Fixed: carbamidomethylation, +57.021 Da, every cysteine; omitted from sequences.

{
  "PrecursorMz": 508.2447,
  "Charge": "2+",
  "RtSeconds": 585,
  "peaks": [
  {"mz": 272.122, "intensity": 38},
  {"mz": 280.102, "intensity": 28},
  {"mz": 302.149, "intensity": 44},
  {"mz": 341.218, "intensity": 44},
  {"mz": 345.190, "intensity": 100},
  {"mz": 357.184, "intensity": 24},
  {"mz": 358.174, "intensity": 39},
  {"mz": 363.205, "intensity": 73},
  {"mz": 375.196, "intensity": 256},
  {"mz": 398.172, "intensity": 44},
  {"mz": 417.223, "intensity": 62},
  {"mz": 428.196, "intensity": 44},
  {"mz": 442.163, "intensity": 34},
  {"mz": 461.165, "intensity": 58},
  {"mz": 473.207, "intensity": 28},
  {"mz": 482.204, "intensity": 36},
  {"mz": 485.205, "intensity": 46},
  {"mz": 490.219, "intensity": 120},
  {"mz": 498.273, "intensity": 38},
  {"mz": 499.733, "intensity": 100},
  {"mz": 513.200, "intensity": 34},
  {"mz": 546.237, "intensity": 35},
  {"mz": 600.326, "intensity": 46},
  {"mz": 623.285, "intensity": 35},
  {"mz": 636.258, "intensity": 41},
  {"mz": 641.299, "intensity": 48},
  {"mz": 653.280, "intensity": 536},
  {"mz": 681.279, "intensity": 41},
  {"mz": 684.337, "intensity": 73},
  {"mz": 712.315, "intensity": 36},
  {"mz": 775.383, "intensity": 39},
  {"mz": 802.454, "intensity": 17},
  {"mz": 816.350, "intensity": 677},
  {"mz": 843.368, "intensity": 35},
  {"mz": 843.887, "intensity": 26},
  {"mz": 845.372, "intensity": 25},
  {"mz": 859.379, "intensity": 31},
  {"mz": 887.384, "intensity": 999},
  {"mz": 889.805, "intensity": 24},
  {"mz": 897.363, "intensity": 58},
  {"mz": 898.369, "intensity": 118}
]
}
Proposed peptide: KAYYDAER
Reliability: 99%
Modified residues: none
Molecular formula: C45H66N12O15
Calculated monoisotopic mass: 1014.4771 Da
Matched intensity: 74%
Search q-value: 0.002
Organism: Mycobacterium phage
Peak assignments: 375.196 [y3 +AER]; 490.219 [y4 +D]; 653.280 [y5 +Y]; 816.350 [y6 +Y]; 887.384 [y7 +A]; 363.205 [b3 +KAY]; 641.299 [b5 +YD]; 712.315 [b6 +A]; 357.184 [y3-H2O]; 358.174 [y3-NH3]; 473.207 [y4-NH3]; 636.258 [y5-NH3]; 345.190 [b3-H2O]; 623.285 [b5-H2O]; 499.733 [parent-NH3++]

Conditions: This sample is of Mycobacterium phage Bxb1 origin. Experimental condition: material: purified phage particles; extract: SDS lysate, S-trap tryptic digest. The digestion used trypsin. Data acquired on timsTOF Pro 2.